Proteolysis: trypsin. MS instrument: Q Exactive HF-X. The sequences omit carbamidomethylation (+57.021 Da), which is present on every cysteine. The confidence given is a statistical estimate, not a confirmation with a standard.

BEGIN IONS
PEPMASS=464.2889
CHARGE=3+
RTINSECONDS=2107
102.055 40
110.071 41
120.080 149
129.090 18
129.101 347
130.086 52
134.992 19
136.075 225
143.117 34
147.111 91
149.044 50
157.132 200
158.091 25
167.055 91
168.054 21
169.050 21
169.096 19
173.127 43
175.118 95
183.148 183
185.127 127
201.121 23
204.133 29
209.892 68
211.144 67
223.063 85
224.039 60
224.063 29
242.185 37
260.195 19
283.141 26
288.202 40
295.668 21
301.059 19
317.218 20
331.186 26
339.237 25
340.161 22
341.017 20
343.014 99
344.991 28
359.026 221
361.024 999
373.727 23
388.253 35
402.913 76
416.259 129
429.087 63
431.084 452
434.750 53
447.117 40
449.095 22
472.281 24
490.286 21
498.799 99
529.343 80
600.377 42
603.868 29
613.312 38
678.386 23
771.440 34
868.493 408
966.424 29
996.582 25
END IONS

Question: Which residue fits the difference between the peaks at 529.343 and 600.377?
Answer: The spacing comes out at 71.034. That corresponds to alanine (A), residue mass 71.037.

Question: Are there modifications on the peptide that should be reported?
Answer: No modifications to list.

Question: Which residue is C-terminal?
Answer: The residue is arginine (R).

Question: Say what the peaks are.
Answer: {"y1 +R": 175.118, "y2 +L": 288.202, "y3 +Q": 416.259, "y4 +L": 529.343, "y5 +A": 600.377, "y7 +GN": 771.440, "y8 +P": 868.493, "y8 2+": 434.750, "y9 +K": 996.582, "y9 2+": 498.799, "y11 2+ +PI": 603.868, "y11 3+": 402.913, "b2 +LA": 185.127, "y1-NH3": 158.091, "y9-NH3 2+": 490.286, "a2": 157.132, "int. PIK": 339.237, "int. PGNA": 340.161}

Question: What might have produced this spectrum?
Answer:
1. LAPIKPGNALQLR [high]